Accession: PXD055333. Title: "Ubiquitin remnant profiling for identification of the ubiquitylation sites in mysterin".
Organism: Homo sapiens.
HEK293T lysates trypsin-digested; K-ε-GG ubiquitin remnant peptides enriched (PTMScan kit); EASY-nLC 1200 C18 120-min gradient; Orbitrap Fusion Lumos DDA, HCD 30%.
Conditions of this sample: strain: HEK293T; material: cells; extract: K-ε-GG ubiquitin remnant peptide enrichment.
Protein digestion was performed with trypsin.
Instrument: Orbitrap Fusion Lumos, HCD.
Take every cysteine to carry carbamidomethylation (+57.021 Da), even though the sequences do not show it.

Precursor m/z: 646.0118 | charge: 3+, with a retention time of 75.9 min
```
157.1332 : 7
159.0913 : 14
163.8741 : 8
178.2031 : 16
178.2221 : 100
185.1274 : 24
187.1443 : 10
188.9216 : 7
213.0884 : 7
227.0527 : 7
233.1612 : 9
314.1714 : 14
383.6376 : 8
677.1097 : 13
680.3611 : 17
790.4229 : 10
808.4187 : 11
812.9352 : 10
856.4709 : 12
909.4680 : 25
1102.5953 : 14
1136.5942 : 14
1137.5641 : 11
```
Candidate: IAELMK[+114.0429]NLTQYEQLK
Estimated confidence: 90%
Molecular formula: C85H142N22O27S | Calculated monoisotopic mass: 1935.0135 Da | Backbone bonds with an ion: 6 of 14 | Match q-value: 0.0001 | Species: Homo sapiens | Residues the ladder does not order: I1-A2, L4-K6, N7-L8, Y11-K15
Fragment annotation:
909.4680,y7
185.1274,b2
680.3611,y5
1136.5942,y9
314.1714,b3
808.4187,y6
157.1332,a2